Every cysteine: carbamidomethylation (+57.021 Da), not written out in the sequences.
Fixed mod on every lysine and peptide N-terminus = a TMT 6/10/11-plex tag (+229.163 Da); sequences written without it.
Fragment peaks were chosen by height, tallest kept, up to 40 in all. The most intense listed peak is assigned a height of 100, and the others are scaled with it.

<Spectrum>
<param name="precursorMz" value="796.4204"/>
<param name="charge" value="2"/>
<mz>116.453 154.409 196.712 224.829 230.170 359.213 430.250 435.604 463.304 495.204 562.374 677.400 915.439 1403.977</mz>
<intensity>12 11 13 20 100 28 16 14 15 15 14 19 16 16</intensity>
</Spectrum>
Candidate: EAQQNDDVSK
Estimated probability: 99%
Mods: only the fixed ones; Mass error: +0.5 ppm; Share of listed intensity explained: 67%; Backbone bonds with an ion: 5 of 9; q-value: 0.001; Protein: Serine/threonine-protein phosphatase 4 regulatory subunit 3A (PPP4R3A, Q6IN85); Location: 403-412; Taxon: Homo sapiens; Precursor neutral mass: 1590.826 Da; Specificity: one end was not made by the enzyme; Order not fixed by the main ion series: Q3-D6, S9-K10
Ions assigned:
y2+	463.304
y3+	562.374
y4+	677.400
b1+	359.213
b2+	430.250
b6+	915.439
cleaved tag	230.170

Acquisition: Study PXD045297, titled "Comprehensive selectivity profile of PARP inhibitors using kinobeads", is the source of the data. In terms of species, the sample is from Homo sapiens. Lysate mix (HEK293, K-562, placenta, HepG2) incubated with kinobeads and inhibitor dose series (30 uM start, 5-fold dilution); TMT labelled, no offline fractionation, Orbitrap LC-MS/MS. Experimental condition: material: lysate mix of HEK293, K-562, HepG2 cells and placenta; method: kinobeads pull-down, TMT labelled. Cleaved with trypsin.